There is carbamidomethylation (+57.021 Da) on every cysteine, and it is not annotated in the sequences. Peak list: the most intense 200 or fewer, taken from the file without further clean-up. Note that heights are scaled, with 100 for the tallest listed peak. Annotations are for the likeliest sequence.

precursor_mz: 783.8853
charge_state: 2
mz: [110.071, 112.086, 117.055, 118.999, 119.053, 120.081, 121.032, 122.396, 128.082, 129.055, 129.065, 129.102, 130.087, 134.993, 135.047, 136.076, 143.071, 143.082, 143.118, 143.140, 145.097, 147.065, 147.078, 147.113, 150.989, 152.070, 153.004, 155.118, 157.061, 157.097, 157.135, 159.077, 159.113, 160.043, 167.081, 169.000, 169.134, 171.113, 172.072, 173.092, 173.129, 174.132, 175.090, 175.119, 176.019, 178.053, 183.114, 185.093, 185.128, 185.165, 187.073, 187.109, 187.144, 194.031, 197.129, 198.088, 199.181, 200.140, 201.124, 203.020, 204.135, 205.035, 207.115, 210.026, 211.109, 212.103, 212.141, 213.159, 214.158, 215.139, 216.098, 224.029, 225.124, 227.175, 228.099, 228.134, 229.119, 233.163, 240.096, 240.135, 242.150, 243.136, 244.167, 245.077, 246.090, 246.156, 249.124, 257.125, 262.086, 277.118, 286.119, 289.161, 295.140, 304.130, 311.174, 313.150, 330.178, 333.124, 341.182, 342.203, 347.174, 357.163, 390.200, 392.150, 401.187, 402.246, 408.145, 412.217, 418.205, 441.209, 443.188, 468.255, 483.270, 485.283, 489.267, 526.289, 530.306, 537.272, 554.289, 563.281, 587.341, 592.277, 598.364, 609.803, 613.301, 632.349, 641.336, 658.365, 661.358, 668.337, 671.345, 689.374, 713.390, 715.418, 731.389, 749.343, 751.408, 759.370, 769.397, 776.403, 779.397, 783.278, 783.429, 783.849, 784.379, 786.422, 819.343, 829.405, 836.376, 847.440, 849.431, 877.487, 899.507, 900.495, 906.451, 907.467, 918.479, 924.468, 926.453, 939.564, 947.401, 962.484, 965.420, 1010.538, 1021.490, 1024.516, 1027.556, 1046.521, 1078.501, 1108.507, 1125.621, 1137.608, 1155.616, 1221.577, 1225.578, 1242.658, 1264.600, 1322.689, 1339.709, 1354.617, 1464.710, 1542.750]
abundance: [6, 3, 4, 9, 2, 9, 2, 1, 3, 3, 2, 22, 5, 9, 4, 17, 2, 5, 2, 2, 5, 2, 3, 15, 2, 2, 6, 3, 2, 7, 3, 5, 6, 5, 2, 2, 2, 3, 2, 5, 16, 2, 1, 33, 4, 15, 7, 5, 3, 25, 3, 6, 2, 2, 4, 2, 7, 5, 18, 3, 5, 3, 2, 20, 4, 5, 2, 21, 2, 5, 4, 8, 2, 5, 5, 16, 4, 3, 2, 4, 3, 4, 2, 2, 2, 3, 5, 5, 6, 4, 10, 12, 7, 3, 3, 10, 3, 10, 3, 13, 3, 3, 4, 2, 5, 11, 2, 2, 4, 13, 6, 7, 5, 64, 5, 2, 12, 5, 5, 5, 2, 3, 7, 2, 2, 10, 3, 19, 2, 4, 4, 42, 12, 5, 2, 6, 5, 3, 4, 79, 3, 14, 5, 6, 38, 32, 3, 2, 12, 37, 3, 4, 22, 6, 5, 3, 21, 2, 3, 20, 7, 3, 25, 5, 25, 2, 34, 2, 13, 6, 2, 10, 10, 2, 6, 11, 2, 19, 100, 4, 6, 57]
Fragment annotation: 147.113 (y1); 563.281 (y5); 749.343 (y7); 836.376 (y8); 965.420 (y9); 1078.501 (y10); 1225.578 (y11); 1354.617 (y12); 213.159 (b2); 342.203 (b3); 489.267 (b4); 731.389 (b6); 129.102 (y1-H2O); 130.087 (y1-NH3); 819.343 (y8-NH3); 947.401 (y9-H2O); 713.390 (b6-H2O); 185.165 (a2); 120.081 (immonium F)
Possible peptides:
- IVEFIESGESNNTK	90%
Modifications: none
Elemental formula: C67H107N17O26
Bonds covered: 8 of 13
Precursor neutral mass: 1565.756 Da
Order not fixed by the main ion series: I1-V2, G8-E9, S10-T13

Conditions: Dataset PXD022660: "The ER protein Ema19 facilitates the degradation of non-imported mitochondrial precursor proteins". The study's record names Chlamydomonas reinhardtii and Saccharomyces cerevisiae. Sample details: material: cell lysate; medium: full medium with 2% glucose; extract: GFP-Trap co-immunoprecipitation, on-bead tryptic digest. Enzyme: trypsin. Measured on Q Exactive HF. These are deconvoluted peaks, so an ion of higher charge, the precursor included, can appear at its 1+ m/z.